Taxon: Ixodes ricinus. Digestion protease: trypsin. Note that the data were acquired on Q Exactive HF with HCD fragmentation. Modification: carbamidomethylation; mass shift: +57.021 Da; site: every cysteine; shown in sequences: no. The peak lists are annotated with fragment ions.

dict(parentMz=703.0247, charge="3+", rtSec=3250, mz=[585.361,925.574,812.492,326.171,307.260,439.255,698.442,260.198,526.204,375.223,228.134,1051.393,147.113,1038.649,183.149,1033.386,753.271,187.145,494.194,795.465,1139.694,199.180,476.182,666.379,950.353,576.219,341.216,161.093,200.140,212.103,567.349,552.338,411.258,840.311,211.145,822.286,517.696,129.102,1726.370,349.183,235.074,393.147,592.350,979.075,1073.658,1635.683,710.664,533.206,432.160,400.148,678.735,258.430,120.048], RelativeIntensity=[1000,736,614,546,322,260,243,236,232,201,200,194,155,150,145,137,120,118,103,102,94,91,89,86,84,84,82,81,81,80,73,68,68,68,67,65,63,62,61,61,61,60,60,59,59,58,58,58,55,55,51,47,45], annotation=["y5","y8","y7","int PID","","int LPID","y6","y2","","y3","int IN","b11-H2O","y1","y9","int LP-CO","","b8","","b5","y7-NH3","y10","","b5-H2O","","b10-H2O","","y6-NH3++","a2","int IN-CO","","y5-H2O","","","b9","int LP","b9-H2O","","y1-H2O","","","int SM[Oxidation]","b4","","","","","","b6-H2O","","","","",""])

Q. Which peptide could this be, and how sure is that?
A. TSM[Oxidation]GTGSDSQTIINLPIDLK
Assignment confidence: 0.99
Other contenders: none found